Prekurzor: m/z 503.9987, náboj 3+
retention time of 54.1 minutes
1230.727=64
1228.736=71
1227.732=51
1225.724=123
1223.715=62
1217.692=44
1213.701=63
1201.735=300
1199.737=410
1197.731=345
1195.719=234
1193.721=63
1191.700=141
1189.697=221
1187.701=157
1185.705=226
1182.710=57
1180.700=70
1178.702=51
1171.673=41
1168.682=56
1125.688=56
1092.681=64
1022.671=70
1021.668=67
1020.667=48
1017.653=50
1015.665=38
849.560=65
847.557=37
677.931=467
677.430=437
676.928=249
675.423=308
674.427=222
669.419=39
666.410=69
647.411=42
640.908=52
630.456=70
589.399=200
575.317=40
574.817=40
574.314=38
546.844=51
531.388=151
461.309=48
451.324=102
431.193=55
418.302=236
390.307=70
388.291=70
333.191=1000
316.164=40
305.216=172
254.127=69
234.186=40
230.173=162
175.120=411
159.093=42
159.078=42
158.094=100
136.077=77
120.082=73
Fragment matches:
175.120	y1
333.191	y3
1092.681	y7
546.844	y7++
418.302	b1
531.388	b2
630.456	b3
589.399	b5++
158.094	y1-NH3
316.164	y3-NH3
431.193	y4-NH3
390.307	a1
647.411	internal VK(tmtpro)D
305.216	cleaved tag
Possible peptides:
#1 (tmtpro)-LLVK(tmtpro)DGTR 95%
Elemental formula: C55[13C]14H122N14[15N]4O18 | Monoisotopic mass: 1508.9536 Da | Backbone bonds with an ion: 5 of 7 | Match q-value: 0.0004 | Protein: Heat shock 70 kDa protein 12A (Hspa12a, Q8K0U4) | Neutral mass: 1508.974 Da

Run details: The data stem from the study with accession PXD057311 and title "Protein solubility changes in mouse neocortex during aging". The biological material was derived from Mus musculus. Experimental condition: run type: fraction series; material: neocortex; fraction: basic pH fraction 30. Proteins were proteolysed with trypsin. Setup: Orbitrap Exploris 480, HCD.